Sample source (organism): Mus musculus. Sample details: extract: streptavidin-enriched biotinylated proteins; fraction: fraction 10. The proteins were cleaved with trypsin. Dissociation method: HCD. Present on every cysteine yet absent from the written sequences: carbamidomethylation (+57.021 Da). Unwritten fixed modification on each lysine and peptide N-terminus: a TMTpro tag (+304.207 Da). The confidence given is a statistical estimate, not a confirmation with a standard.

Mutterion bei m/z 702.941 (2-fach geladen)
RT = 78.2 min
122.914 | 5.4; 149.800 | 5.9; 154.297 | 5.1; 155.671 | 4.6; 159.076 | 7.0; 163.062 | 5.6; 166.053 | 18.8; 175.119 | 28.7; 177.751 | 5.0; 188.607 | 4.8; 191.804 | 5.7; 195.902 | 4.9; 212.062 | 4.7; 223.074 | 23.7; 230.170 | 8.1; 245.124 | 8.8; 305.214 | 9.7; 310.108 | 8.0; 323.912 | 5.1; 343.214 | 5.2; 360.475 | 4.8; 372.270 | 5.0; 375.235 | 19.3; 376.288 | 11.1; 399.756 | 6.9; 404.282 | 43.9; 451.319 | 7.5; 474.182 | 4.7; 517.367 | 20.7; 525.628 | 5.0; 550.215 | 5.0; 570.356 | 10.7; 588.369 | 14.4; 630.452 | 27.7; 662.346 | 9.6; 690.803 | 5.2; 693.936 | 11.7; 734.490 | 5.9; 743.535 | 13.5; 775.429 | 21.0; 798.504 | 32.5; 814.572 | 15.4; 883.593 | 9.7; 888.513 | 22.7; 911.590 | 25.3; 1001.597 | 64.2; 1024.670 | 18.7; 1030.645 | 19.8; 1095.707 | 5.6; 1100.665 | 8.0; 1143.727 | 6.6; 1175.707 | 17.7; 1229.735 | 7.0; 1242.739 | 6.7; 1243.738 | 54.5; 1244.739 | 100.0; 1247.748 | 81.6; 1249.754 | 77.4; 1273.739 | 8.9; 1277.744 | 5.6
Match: VLILASELSR, 0.99
Elemental formula: C57[13C]7H114N14[15N]2O18 | Calculated mass: 1403.8673 Da | Intensity explained: 36% | Measured neutral mass: 1403.867 Da | Termini: one end was not made by the enzyme | Stretches of unproven order: S6-E7
Fragment assignments:
122.914 | 5.4 unassigned; 149.800 | 5.9 unassigned; 154.297 | 5.1 unassigned; 155.671 | 4.6 unassigned; 159.076 | 7.0 unassigned; 163.062 | 5.6 unassigned; 166.053 | 18.8 unassigned; 175.119 | 28.7 y1; 177.751 | 5.0 unassigned; 188.607 | 4.8 unassigned; 191.804 | 5.7 unassigned; 195.902 | 4.9 unassigned; 212.062 | 4.7 unassigned; 223.074 | 23.7 unassigned; 230.170 | 8.1 unassigned; 245.124 | 8.8 y2-NH3; 305.214 | 9.7 tag ion; 310.108 | 8.0 unassigned; 323.912 | 5.1 unassigned; 343.214 | 5.2 unassigned; 360.475 | 4.8 unassigned; 372.270 | 5.0 unassigned; 375.235 | 19.3 y3; 376.288 | 11.1 a1; 399.756 | 6.9 unassigned; 404.282 | 43.9 b1; 451.319 | 7.5 unassigned; 474.182 | 4.7 unassigned; 517.367 | 20.7 b2; 525.628 | 5.0 unassigned; 550.215 | 5.0 unassigned; 570.356 | 10.7 unassigned; 588.369 | 14.4 unassigned; 630.452 | 27.7 b3; 662.346 | 9.6 y6; 690.803 | 5.2 unassigned; 693.936 | 11.7 precursor-H2O++; 734.490 | 5.9 unassigned; 743.535 | 13.5 b4; 775.429 | 21.0 y7; 798.504 | 32.5 unassigned; 814.572 | 15.4 b5; 883.593 | 9.7 b6-H2O; 888.513 | 22.7 y8; 911.590 | 25.3 unassigned; 1001.597 | 64.2 y9; 1024.670 | 18.7 unassigned; 1030.645 | 19.8 b7; 1095.707 | 5.6 unassigned; 1100.665 | 8.0 unassigned; 1143.727 | 6.6 b8; 1175.707 | 17.7 unassigned; 1229.735 | 7.0 unassigned; 1242.739 | 6.7 unassigned; 1243.738 | 54.5 unassigned; 1244.739 | 100.0 unassigned; 1247.748 | 81.6 unassigned; 1249.754 | 77.4 unassigned; 1273.739 | 8.9 unassigned; 1277.744 | 5.6 unassigned